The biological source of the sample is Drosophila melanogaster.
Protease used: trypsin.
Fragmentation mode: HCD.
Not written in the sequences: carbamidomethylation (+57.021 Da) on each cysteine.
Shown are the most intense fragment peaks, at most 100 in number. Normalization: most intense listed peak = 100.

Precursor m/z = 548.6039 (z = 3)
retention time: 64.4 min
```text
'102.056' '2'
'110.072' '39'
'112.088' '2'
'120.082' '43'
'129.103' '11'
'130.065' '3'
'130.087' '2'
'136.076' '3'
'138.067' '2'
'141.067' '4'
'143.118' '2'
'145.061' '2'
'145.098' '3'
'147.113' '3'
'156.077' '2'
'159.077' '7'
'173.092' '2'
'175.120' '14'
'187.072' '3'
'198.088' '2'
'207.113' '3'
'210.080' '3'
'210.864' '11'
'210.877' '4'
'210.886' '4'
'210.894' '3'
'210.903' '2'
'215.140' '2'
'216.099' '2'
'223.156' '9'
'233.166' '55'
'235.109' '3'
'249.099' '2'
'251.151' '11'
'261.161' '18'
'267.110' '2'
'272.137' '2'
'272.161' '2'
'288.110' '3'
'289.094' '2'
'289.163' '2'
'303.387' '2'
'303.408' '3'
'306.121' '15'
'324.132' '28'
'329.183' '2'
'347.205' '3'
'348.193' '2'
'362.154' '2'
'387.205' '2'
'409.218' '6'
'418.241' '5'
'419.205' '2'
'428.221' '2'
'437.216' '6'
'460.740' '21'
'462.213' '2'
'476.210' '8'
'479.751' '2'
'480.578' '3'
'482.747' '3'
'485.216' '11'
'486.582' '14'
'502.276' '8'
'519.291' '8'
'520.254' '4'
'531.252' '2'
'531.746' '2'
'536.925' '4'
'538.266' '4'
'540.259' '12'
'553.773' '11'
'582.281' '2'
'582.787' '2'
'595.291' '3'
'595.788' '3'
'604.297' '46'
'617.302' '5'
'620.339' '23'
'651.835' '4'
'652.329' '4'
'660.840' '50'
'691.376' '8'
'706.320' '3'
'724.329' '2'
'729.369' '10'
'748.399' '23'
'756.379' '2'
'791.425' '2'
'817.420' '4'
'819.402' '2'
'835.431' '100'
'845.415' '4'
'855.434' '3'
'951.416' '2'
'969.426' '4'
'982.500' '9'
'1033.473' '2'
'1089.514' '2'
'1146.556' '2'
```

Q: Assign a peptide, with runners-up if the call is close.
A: GEHLTGEFRDNVNR
Conf.: very strong
Runners-up: none in contention

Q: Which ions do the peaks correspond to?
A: 660.840 y(11)++, 604.297 y(10)++, 120.082 imm(F), 110.072 imm(H), 324.132 b(3)+, 460.740 y(7)++, 306.121 b(3)-H2O+, 175.120 y(1)+, 486.582 y(12)+++, 251.151 HL internal, 553.773 y(9)++, 729.369 y(12)++, 223.156 HL-CO internal, 502.276 y(4)+, 159.077 a(2)+, 437.216 b(4)+, 409.218 a(4)+, 617.302 y(5)+, 520.254 b(5)-H2O+, 651.835 y(11)-H2O++, 538.266 b(5)+, 652.329 y(11)-NH3++, 595.788 y(10)-NH3++, 187.072 b(2)+, 595.291 b(6)+, 706.320 b(7)-H2O+, 419.205 b(4)-H2O+, 272.161 LTG internal, 267.110 EH internal, 756.379 y(6)-NH3+, 112.088 imm(R-NH3), 102.056 imm(E), 387.205 y(6)++, 289.163 y(2)+, 1089.514 y(9)-NH3+, 215.140 LT internal, 272.137 y(2)-NH3+, 249.099 EH-H2O internal, 724.329 b(7)+